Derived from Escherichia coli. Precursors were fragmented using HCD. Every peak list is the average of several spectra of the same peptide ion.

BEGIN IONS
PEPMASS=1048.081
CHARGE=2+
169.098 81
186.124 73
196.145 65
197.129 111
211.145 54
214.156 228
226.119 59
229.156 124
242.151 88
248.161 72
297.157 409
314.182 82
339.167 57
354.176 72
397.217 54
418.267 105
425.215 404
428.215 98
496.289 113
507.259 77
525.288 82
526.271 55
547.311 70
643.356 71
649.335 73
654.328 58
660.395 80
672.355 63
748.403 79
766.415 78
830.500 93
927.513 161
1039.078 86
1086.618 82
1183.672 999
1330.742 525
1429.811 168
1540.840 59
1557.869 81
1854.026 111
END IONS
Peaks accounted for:
| m/z | ion |
|---|---|
| 248.161 | y2 +TK |
| 418.267 | y4 +GL |
| 547.311 | y5 +E |
| 660.395 | y6 +L |
| 830.500 | y8 +GL |
| 1086.618 | y11 +GAQ |
| 1183.672 | y12 +P |
| 1330.742 | y13 +F |
| 1429.811 | y14 +V |
| 1557.869 | y15 +Q |
| 1854.026 | y18 +PAQ |
| 927.513 | y18^2+ |
| 242.151 | b2 +QI |
| 1540.840 | y15-NH3 |
| 649.335 | b6-NH3 |
| 748.403 | b7-NH3 |
| 214.156 | a2 |
| 1039.078 | precursor-H2O^2+ |
| 169.098 | internal-PA |
| 211.145 | internal-IP |
| 226.119 | internal-PGA |
| 297.157 | internal-PAQ |
| 354.176 | internal-PGAQ |
| 425.215 | internal-PAQQ |
Best match: QIPAQQVFPGAQGLLEGLTK
Estimated confidence: confident, 99%
Elemental formula: C95H155N25O28 | Calculated monoisotopic mass: 2094.1473 Da | Bond coverage: 11 of 19 | Order not shown by the fragments: Q1-I2, P3-Q5, G10-Q12, G13-L14, G17-L18, T19-K20